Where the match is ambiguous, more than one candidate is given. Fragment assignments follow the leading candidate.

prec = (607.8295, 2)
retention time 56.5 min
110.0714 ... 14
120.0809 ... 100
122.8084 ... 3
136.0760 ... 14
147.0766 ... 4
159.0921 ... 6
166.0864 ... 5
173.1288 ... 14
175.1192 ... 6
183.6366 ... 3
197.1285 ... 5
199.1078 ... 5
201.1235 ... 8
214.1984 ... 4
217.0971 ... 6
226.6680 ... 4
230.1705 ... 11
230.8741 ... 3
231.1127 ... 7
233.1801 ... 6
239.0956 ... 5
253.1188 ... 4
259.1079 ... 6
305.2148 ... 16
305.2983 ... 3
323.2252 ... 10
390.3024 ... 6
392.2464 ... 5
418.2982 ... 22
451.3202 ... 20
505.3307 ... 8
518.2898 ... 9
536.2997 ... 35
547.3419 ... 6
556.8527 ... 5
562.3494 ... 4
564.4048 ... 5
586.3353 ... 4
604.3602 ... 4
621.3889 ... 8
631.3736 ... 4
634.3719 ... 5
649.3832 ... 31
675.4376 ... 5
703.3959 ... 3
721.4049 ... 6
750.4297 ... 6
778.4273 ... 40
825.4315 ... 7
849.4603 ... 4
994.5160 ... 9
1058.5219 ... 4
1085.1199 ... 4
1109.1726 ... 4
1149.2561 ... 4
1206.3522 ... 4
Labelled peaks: 120.0809 -> immonium F | 418.2982 -> b1 | 305.2148 -> whole tag | 505.3307 -> b2 | 390.3024 -> a1 | 721.4049 -> b4 | 166.0864 -> y1 | 634.3719 -> b3 | 253.1188 -> y2 | 849.4603 -> b5 | 703.3959 -> b4-H2O
Peptide matches:
  [TMTpro]-LSESQLSF | 85%
Modifications: a TMTpro tag on the N-terminus | Share of listed intensity explained: 32% | Cleavages seen: 7 of 7 | Source protein: RNA-binding protein 14 (RBM14, Q96PK6) | Organism: Homo sapiens | Measured neutral mass: 1213.644 Da

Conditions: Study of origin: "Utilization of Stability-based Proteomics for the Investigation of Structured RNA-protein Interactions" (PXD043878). The sample was obtained from Homo sapiens. Experimental condition: strain: LNCaP; material: nuclear lysate. Proteolysis was carried out with trypsin. Acquisition: HCD on Orbitrap Exploris 480.